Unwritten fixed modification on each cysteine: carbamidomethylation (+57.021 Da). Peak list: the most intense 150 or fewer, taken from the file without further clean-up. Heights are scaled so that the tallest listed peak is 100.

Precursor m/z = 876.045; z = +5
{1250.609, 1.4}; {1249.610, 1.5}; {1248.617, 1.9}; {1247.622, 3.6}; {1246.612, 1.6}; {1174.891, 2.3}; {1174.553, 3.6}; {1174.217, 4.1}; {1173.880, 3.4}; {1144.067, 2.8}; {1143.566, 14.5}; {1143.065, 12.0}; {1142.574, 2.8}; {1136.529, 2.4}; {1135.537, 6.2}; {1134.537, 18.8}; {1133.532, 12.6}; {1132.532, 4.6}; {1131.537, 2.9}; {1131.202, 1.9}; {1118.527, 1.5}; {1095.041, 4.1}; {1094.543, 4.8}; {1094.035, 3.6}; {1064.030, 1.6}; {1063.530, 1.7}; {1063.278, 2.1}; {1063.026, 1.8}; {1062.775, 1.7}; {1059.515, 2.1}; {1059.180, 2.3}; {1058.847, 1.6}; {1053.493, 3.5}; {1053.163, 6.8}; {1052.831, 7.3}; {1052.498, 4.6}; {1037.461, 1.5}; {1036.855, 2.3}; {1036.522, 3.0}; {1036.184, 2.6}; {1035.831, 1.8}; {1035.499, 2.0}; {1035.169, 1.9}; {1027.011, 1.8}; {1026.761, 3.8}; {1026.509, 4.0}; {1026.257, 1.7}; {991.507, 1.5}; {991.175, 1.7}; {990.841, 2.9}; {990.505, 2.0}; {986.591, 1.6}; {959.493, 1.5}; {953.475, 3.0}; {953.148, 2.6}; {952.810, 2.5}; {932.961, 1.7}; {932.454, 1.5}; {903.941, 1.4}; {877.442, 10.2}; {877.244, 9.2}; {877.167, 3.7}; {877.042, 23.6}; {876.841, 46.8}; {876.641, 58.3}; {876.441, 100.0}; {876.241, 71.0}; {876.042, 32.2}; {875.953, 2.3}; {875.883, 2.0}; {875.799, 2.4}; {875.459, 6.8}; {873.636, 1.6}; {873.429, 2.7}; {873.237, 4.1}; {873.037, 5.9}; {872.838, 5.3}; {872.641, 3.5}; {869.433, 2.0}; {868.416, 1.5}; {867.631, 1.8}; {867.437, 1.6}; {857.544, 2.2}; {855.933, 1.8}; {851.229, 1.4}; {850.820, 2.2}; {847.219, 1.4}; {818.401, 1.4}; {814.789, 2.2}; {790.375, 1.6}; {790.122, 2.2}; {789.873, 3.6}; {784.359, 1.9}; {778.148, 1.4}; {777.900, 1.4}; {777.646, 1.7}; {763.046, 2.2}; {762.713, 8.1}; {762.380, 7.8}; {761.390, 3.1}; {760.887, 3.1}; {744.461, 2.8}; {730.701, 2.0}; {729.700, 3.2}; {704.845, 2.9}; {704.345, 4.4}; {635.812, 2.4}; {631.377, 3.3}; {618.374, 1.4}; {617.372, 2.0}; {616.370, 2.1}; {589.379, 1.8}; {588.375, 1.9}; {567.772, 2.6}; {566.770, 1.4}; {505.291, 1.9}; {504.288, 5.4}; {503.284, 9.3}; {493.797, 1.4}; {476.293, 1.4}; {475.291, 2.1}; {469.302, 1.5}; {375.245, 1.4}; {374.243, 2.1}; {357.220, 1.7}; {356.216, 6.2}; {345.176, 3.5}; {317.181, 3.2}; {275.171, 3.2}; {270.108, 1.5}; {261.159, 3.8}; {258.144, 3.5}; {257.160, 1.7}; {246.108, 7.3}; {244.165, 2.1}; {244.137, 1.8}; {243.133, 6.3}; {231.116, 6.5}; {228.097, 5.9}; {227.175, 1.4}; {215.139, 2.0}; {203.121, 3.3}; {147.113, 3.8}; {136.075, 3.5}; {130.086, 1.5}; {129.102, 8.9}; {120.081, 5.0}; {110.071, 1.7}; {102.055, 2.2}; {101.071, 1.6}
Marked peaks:
| m/z | ion |
|---|---|
| 147.113 | y1 +K |
| 275.171 | y2 +Q |
| 503.284 | y4 +VE |
| 631.377 | y5 +K |
| 744.461 | y6 +L |
| 857.544 | y7 +I |
| 986.591 | y8 +E |
| 493.797 | y8++ |
| 952.810 | y24+++ |
| 990.505 | y25+++ +I |
| 1036.184 | y26+++ +H |
| 635.812 | b11++ |
| 704.345 | b12++ +H |
| 760.887 | b13++ +I |
| 818.401 | b14++ +D |
| 932.454 | b16++ +EV |
| 1035.169 | b26+++ |
| 1058.847 | b27+++ +A |
| 1173.880 | b30+++ +SEE |
| 129.102 | y1-H2O |
| 130.086 | y1-NH3 |
| 257.160 | y2-H2O |
| 258.144 | y2-NH3 |
| 872.641 | p-NH3^5 |
| 876.042 | p^5 |
| 356.216 | internal EIL |
| 101.071 | immonium Q |
| 102.055 | immonium E |
| 110.071 | immonium H |
| 357.220 | internal EIL iso1 |
| 504.288 | y4 iso1 |
| 505.291 | y4 iso2 |
| 704.845 | b12++ iso1 |
| 761.390 | b13++ iso1 |
| 872.838 | p-NH3^5 iso1 |
| 873.037 | p-NH3^5 iso2 |
| 873.237 | p-NH3^5 iso3 |
| 876.241 | p^5 iso1 |
| 876.441 | p^5 iso2 |
| 876.641 | p^5 iso3 |
| 932.961 | b16++ iso1 |
| 953.148 | y24+++ iso1 |
| 953.475 | y24+++ iso2 |
| 990.841 | y25+++ iso1 |
| 991.175 | y25+++ iso2 |
| 991.507 | y25+++ iso3 |
| 1035.499 | b26+++ iso1 |
| 1035.831 | b26+++ iso2 |
| 1036.522 | y26+++ iso1 |
| 1036.855 | y26+++ iso2 |
| 1059.180 | b27+++ iso1 |
| 1059.515 | b27+++ iso2 |
| 1174.217 | b30+++ iso1 |
| 1174.553 | b30+++ iso2 |
| 1174.891 | b30+++ iso3 |
Putative IDs:
  KGEKEQQEAIEHIDEVQNEIDRLNEQASEEILKVEQK (90%)
Organism: Homo sapiens
Observed mass: 4375.189 Da

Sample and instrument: The sample comes from Homo sapiens. Proteins were digested with trypsin. Fragmentation = HCD.